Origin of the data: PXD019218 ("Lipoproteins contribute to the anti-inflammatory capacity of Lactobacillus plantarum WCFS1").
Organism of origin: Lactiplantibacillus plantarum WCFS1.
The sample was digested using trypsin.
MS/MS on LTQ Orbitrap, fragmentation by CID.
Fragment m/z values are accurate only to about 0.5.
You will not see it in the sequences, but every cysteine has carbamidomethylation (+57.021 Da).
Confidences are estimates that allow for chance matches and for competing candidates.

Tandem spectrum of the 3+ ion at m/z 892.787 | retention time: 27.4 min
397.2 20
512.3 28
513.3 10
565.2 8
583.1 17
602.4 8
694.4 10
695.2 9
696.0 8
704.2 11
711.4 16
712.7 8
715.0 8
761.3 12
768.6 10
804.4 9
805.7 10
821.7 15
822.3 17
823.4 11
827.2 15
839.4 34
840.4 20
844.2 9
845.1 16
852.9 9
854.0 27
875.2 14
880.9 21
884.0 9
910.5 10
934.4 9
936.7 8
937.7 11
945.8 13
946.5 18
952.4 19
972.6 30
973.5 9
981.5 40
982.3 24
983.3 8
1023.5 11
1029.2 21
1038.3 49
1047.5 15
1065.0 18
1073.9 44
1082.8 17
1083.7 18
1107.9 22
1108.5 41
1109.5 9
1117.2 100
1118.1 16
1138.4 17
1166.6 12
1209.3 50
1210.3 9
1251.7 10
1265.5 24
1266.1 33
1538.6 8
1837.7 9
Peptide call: AGDTVSAIAADHNTTIDAIQQAN[Deamidated]HLK (90%) / AGDTVSAIAADHNTTIDAIQQ[Deamidated]ANHLK (5%)
Modified residues: deamidation on N23; Elemental formula: C112H182N34O42; Monoisotopic mass: 2675.3151 Da; Bonds covered: 17 of 25; Protein's organism: Lactiplantibacillus plantarum
Peaks accounted for, assuming the first: y21++ at 1117.2, b24++ at 1209.3, y19++ at 1038.3, y20++ at 1073.9, y21-NH3++ or y21-H2O++ at 1108.5, y18++ at 981.5, y7 at 839.4, b11 or y18-H2O++ at 972.6, y4 at 512.3, b18-H2O++ at 854.0, b25++ or y24-H2O++ at 1265.5, y19-H2O++ at 1029.2, y3 at 397.2, y7 13C at 840.4, y8 at 952.4, y7-NH3 at 822.3, b22++ at 1082.8, y5 at 583.1, y10 at 1138.4, y6 at 711.4, b17++ at 827.2, b21++ at 1047.5, y17++ at 945.8, y22++ at 1166.6, y7-NH3 13C at 823.4, y9 at 1023.5, y16++ or b19-H2O++ at 910.5, y6-NH3 at 694.4, y11 at 1251.7, y4 13C at 513.3, b19 at 1837.7, y15++ at 852.9, y8-H2O at 934.4, b16 at 1538.6, y5-H2O at 565.2, y17-H2O++ at 936.7, b7 at 602.4